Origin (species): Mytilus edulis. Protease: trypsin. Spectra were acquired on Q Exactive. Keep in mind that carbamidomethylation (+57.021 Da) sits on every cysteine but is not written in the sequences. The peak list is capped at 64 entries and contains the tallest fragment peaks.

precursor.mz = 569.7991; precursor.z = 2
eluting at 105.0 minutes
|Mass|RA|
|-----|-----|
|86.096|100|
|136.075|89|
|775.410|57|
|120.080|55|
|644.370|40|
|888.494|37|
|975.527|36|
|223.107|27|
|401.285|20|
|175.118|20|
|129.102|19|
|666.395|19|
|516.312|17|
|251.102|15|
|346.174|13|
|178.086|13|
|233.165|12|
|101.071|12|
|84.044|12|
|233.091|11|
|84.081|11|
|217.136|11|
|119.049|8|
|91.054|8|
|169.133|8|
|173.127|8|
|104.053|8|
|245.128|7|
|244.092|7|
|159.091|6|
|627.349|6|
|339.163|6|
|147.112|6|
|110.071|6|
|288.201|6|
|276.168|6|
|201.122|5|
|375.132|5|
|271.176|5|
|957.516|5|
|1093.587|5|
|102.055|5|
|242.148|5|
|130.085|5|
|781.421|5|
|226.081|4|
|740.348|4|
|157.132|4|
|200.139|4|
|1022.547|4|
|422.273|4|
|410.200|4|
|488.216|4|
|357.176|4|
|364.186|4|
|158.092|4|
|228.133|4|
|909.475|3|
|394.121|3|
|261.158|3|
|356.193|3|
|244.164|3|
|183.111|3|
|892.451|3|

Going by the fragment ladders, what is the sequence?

The uncharged mass of the precursor at m/z 569.7991 (2+) is 1137.584 Da.

y ladder, read from the C-terminal end, beginning with water plus a proton (19.018):
y1 175.118: +156.100 = R
y2 288.201: +113.083 = L/I
y3 401.285: +113.084 = L/I
y4 516.312: +115.027 = D
y5 644.370: +128.058 = Q
y6 775.410: +131.040 = M
y7 888.494: +113.084 = L/I
y8 975.527: +87.033 = S
Last y ion to MH+: 163.06 = Y

b series (read from the N-terminus; start 1.007, a proton):
b2 251.102: +250.095 = maybe S + Y; order not shown
b3 364.186: +113.084 = L/I

YSLMQDILR, calculated mass 1137.585 Da, is the peptide that was matched. Telling L from I takes more than these masses.

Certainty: 99%
Peak labels:
mz,ion
175.118,y1+ +R
288.201,y2+ +L
401.285,y3+ +I
516.312,y4+ +D
644.370,y5+ +Q
775.410,y6+ +M
888.494,y7+ +L
975.527,y8+ +S
251.102,b2+ +YS
364.186,b3+ +L
158.092,y1-NH3+
271.176,y2-NH3+
627.349,y5-NH3+
957.516,y8-H2O+
233.091,b2-H2O+
346.174,b3-H2O+
223.107,a2+
173.127,int SL-CO
183.111,int SL-H2O
201.122,int SL
244.092,int QD
357.176,int QDI
375.132,int MQD
488.216,int LMQD
84.044,immonium Q-NH3
86.096,immonium L/I
101.071,immonium Q
104.053,immonium M
136.075,immonium Y